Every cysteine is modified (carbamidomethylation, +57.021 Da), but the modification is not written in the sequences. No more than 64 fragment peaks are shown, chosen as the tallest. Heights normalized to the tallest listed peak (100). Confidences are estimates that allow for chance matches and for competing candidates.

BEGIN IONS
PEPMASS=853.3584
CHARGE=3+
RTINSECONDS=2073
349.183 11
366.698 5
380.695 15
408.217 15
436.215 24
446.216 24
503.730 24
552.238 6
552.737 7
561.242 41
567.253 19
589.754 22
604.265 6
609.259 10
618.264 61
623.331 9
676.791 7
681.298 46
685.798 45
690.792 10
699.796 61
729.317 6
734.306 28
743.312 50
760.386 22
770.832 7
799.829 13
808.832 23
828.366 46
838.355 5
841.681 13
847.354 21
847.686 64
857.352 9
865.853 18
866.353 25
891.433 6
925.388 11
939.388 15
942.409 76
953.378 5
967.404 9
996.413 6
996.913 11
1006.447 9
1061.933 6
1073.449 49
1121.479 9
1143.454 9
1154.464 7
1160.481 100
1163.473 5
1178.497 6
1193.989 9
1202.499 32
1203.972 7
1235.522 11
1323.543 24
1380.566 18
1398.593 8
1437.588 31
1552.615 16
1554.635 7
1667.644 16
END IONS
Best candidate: GPPSR(+14.02)GGHMDDGGYSMNFNMSSSR, high
Modified residues: methylation on R5
Calculated mass: 2557.0533 Da
Error: +0.0 ppm
Matched intensity: 88%
Bond coverage: 16 of 23
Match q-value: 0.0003
Observed mass: 2557.053 Da
Ions assigned:
y(10) 1160.481
y(8) 942.409
precursor-NH3+++ 847.686
b(14)++ 699.796
b(13)++ 618.264
b(15)++ 743.312
y(9) 1073.449
y(7) 828.366
y(6) 681.298
b(11)++ 561.242
y(22)++ 1202.499
y(13) 1437.588
b(15)-H2O++ 734.306
b(17)++ isotope 866.353
y(4) 436.215
b(10)++ 503.730
b(9)++ 446.216
y(11) 1323.543
b(16)++ 808.832
b(12)++ 589.754
b(8) 760.386
precursor-H2O+++ 847.354
y(5) 567.253
b(17)++ 865.853
y(12) 1380.566
y(14) 1552.615
y(15) 1667.644
b(8)++ 380.695
b(18)++ 939.388
b(16)-H2O++ 799.829
b(19)++ isotope 996.913
y(8)-NH3 925.388
b(13) 1235.522
y(3) 349.183
y(12)++ 690.792
b(13)-H2O++ 609.259
b(11) 1121.479
b(7) 623.331
y(10)-NH3 1143.454
b(10) 1006.447
y(22)-NH3++ 1193.989
b(14) 1398.593
b(11)-H2O++ isotope 552.737
b(19)++ 996.413
b(20)++ 1061.933
b(9) 891.433
b(12) 1178.497
b(11)-H2O++ 552.238

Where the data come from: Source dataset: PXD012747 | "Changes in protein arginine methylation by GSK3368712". Sample species: Homo sapiens. Digestion protease: trypsin. Which fragmentation method? HCD.